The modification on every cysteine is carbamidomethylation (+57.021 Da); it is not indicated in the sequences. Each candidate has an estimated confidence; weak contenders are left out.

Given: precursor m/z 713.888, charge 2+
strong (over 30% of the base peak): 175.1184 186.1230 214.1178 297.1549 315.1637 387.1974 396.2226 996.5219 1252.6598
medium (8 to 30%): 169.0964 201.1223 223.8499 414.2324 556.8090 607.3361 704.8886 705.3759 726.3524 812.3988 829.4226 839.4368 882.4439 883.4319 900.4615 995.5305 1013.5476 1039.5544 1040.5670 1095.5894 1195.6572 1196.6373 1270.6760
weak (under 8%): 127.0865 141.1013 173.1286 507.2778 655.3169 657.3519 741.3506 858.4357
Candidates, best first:
1) NVTVLAATNRPDR, 0.99
Monoisotopic mass: 1425.7688 Da
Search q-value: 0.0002
Protein: ATPase family gene 2 protein homolog A (Afg2a, Q3UMC0)
Position in protein: 765-777
Observed mass: 1425.761 Da
Peak assignments: 173.1286: internal-VT-CO; 175.1184: y1+; 186.1230: a2+; 201.1223: internal-VT; 214.1178: b2+; 297.1549: b3-H2O+; 315.1637: b3+; 387.1974: y3+; 396.2226: b4-H2O+; 414.2324: b4+; 507.2778: y9++; 556.8090: y10++; 607.3361: y11++; 704.8886: precursor-H2O++; 705.3759: precursor-NH3++; 741.3506: y6-NH3+; 812.3988: y7-NH3+; 829.4226: y7+; 882.4439: y8-H2O+; 883.4319: y8-NH3+; 900.4615: y8+; 995.5305: y9-H2O+; 996.5219: y9-NH3+; 1013.5476: y9+; 1040.5670: b10+; 1095.5894: y10-NH3+; 1195.6572: y11-H2O+; 1196.6373: y11-NH3+; 1252.6598: b12+

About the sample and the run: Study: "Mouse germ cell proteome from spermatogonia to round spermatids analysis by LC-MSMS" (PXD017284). Material from Mus musculus was analysed. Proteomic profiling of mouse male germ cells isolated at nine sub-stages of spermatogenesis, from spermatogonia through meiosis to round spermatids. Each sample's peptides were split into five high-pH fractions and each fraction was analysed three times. Experimental condition: material: male germ cells; fraction: fraction 4. The proteins had been digested by trypsin. Instrument = Q Exactive HF; fragmentation = HCD.